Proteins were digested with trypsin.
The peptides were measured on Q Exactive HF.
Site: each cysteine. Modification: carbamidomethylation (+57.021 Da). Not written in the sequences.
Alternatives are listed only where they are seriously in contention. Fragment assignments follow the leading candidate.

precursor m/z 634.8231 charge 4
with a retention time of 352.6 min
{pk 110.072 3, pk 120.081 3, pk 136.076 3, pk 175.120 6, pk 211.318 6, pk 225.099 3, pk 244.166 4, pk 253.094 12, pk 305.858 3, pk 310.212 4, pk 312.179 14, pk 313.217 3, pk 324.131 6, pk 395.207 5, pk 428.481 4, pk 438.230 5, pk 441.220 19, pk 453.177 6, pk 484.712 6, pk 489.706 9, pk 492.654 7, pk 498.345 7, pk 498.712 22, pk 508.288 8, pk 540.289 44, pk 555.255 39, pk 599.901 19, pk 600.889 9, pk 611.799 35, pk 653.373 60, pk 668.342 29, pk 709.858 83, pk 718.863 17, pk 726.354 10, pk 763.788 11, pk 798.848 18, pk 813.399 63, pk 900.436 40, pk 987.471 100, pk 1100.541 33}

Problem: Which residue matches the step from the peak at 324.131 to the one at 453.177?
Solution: The two peaks differ by 129.046; this matches glutamate (E), residue mass 129.043.

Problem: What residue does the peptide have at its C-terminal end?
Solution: Arginine [R].

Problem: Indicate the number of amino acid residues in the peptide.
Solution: 22 residues long.

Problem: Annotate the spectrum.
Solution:
ion	m/z
y1 +R	175.120
y2 +H	312.179
y3 +E	441.220
y4 +V	540.289
y5 +L	653.373
y6 +C	813.399
y7 +S	900.436
y8 +S	987.471
y9 +L	1100.541
b2 +DH	253.094
b3 +A	324.131
b4 +E	453.177
b9(2+)	498.712
b10(2+) +L	555.255
b11(2+) +L	611.799
b12(2+) +L	668.342
b13(2+) +T	718.863
b9-18(2+)	489.706
b13-18(2+)	709.858
a2	225.099
Imm-H	110.072
Imm-F	120.081

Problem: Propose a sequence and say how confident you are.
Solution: DHAETAFSHLLLTLSSCLVEHR 99%

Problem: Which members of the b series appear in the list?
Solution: b2, b3, b4, b9, b10, b11, b12 and b13.